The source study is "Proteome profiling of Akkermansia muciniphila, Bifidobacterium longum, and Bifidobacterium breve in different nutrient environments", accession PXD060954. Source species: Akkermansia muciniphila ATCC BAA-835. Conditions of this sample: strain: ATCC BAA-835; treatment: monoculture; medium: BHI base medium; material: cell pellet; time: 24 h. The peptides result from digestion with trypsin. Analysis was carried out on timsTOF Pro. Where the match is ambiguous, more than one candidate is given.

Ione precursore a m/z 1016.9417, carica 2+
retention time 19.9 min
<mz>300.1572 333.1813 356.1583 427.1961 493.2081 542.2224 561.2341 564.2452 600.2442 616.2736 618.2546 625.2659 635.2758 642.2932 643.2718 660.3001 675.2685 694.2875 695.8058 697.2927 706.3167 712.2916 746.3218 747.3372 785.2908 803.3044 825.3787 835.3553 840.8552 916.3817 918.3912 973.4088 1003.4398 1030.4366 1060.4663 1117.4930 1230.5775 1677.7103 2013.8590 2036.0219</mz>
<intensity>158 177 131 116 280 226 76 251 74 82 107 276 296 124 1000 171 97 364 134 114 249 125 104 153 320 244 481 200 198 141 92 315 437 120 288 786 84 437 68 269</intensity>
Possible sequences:
1. C(pyrocam)VIADTC(cam)IGGPAEAAAC(cam)ADK | 0.70
2. none of these | 0.30
Precursor neutral mass: 2031.869 Da
Peak identities:
- b6, 643.2718
- y12, 1117.4930
- y10, 1003.4398
- y17, 1677.7103
- b7-H2O, 785.2908
- b9, 973.4088
- y6, 635.2758
- y11, 1060.4663
- y4, 493.2081
- b6-H2O, 625.2659
- y5, 564.2452
- y7, 706.3167
- b7, 803.3044
- b5, 542.2224
- y8, 835.3553
- y3, 333.1813
- b8, 916.3817
- y14++, 695.8058
- b3, 356.1583
- b10, 1030.4366
- b4, 427.1961
- y6-NH3, 618.2546
- y15++, 746.3218
- y13, 1230.5775